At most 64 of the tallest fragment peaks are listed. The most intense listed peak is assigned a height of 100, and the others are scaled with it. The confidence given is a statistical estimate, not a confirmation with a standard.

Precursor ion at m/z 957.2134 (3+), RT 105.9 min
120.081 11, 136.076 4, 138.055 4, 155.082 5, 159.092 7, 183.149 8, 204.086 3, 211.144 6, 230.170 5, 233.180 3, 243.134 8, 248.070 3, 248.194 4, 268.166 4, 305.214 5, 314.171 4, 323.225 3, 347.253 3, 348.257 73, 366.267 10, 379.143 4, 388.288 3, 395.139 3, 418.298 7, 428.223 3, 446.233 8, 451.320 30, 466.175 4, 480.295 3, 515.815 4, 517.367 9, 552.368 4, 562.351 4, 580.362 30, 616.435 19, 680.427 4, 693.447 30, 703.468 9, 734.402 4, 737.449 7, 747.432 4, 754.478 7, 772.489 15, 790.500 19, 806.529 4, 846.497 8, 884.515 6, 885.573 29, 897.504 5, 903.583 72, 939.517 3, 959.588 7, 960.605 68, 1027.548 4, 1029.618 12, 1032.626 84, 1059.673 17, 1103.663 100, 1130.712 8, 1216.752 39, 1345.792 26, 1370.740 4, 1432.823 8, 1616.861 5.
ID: (+304.21)-LVVSSLEALESC(+57.02)FAVGPIIEK(+304.21), probability 99%
Mods: a TMTpro tag on the N-terminus, carbamidomethylation on C12 and a TMTpro tag on K21
Mass error: +0.6 ppm
Bond coverage: 18 of 20
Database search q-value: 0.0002
Neutral mass: 2868.618 Da
Order taken from the database: C12-F13, G16-P17
Fragment assignments: {"immonium F": 120.081, "int GP": 155.082, "int PI-CO": 183.149, "int PI": 211.144, "int LE": 243.134, "int SC(+57.02)": 248.070, "int GPI": 268.166, "whole tag": 305.214, "int LEA": 314.171, "int C(+57.02)FA": 379.143, "int SC(+57.02)F": 395.139, "b1": 418.298, "y1": 451.320, "int SC(+57.02)FA": 466.175, "b2": 517.367, "y2-H2O": 562.351, "y2": 580.362, "b3": 616.435, "y3": 693.447, "b4": 703.468, "b5-H2O": 772.489, "b5": 790.500, "y4": 806.529, "b6-H2O": 885.573, "b6": 903.583, "y6": 960.605, "b7": 1032.626, "y7": 1059.673, "b8": 1103.663, "y8": 1130.712, "b9": 1216.752, "b10": 1345.792, "b11": 1432.823}

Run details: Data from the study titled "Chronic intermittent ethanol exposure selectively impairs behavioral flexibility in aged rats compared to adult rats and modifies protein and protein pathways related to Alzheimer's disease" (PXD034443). Taxon: Rattus norvegicus. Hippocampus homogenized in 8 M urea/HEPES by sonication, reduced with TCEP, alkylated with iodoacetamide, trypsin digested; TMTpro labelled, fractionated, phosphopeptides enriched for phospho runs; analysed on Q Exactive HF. Sample conditions: material: hippocampus; time: aged (70 weeks old at start); tmt mix: ethanol gavage and water gavage rats; fraction: 12. Peptides were generated by digestion with trypsin. For these measurements the instrument was Q Exactive HF.